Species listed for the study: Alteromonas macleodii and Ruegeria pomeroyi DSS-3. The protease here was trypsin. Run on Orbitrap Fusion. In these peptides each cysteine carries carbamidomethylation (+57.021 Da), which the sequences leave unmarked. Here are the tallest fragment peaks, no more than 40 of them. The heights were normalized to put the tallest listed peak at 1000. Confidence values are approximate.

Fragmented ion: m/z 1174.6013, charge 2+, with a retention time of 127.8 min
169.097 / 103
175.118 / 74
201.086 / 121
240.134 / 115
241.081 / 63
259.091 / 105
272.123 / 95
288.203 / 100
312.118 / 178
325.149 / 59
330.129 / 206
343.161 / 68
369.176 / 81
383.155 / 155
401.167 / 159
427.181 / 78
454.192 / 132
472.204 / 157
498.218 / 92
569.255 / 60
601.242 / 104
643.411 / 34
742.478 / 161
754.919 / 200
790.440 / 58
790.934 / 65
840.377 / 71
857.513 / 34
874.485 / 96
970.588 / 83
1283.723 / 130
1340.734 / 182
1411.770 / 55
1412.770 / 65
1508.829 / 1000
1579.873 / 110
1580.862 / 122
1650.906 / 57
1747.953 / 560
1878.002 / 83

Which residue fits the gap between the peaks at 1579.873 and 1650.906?
The spacing of 71.033 matches alanine (A), whose residue mass is 71.037.

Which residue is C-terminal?
Arginine, symbol R.

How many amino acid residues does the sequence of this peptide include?
The peptide is 23 residues long.

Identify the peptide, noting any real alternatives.
- EEAAAEPAAPAGPSELDVLLEIR [very strong, 99%]

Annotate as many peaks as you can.
PA internal: 169.097
y1: 175.118
EA internal: 201.086
PAA internal: 240.134
b2-H2O: 241.081
b2: 259.091
EAA internal: 272.123
y2: 288.203
b3-H2O: 312.118
b3: 330.129
EAAA internal: 343.161
AAEP internal: 369.176
b4-H2O: 383.155
b4: 401.167
b5-H2O: 454.192
b5: 472.204
b6: 601.242
y5: 643.411
y6: 742.478
y14 2+: 754.919
y15 2+: 790.440
b9: 840.377
y7: 857.513
y17 2+: 874.485
y8: 970.588
y11: 1283.723
y12: 1340.734
y13: 1411.770
y13 iso1: 1412.770
y14: 1508.829
y15: 1579.873
y16: 1650.906
y17: 1747.953

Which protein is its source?
Large-conductance mechanosensitive channel (mscL, Q5LMR7, Ruegeria pomeroyi), residues 116 to 138.

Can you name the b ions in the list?
b2, b3, b4, b5, b6 and b9.